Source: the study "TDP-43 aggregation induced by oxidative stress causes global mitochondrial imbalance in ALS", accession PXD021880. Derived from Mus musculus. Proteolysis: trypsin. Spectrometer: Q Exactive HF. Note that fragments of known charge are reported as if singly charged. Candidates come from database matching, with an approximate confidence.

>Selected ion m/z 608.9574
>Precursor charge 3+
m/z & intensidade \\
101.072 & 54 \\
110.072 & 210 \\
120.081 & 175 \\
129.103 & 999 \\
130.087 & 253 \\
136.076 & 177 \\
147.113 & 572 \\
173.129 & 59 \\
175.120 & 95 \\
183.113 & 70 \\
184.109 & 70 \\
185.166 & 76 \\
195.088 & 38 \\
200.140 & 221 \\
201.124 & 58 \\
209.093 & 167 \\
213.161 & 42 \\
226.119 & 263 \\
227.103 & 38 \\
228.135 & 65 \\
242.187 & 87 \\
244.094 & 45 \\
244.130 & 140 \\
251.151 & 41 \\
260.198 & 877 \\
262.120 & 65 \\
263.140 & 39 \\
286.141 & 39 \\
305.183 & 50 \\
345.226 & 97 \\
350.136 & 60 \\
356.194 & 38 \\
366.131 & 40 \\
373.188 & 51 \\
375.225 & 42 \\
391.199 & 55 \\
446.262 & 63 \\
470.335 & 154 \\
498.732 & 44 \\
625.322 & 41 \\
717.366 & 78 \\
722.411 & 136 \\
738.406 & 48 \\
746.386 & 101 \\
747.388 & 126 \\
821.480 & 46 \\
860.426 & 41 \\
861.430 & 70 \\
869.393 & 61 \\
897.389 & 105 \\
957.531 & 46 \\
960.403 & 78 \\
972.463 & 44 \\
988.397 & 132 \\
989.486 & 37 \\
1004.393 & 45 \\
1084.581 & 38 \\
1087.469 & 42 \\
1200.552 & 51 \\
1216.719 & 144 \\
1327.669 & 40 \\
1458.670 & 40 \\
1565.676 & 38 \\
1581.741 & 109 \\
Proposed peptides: no reliable match